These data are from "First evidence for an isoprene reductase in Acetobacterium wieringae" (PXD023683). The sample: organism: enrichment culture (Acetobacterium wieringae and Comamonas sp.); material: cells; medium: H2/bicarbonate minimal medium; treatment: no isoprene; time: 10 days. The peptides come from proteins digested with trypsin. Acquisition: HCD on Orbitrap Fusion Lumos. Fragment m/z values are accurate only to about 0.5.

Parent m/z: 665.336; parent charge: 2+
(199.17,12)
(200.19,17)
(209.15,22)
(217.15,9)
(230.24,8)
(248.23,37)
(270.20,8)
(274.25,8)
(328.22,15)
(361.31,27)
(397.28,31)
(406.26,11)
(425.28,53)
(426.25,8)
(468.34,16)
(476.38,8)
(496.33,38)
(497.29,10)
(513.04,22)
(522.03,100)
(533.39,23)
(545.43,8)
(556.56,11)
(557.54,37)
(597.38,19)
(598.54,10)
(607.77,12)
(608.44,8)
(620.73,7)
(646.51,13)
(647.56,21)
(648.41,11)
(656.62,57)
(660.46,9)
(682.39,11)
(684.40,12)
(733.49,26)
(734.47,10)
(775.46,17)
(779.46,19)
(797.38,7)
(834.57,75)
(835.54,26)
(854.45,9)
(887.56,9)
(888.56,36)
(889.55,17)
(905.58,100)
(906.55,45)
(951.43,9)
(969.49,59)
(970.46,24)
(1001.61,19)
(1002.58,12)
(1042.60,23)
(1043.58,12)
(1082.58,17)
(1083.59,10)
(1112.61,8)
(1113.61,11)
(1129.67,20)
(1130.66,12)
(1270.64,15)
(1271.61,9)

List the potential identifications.
DTAHATSIGDLTK [99%]

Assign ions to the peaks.
b2-H2O at 199.17; b2 at 217.15; y2-H2O at 230.24; y2 at 248.23; b3-H2O at 270.20; y3 at 361.31; a4 at 397.28; b4 at 425.28; b4 isotope at 426.25; a5 at 468.34; y4 at 476.38; b5 at 496.33; b5 isotope at 497.29; y10++ at 522.03; y5 at 533.39; y11++ at 557.54; b6 at 597.38; y6 at 646.51; precursor-H2O++ at 656.62; b7 at 684.40; y7 at 733.49; y7 isotope at 734.47; b8-H2O at 779.46; b8 at 797.38; y8 at 834.57; y8 isotope at 835.54; b9 at 854.45; y9-H2O at 887.56; y9-NH3 at 888.56; y9-NH3 isotope at 889.55; y9 at 905.58; y9 isotope at 906.55; b10-H2O at 951.43; b10 at 969.49; b10 isotope at 970.46; y10 at 1042.60; y10 isotope at 1043.58; b11 at 1082.58; b11 isotope at 1083.59; y11 at 1113.61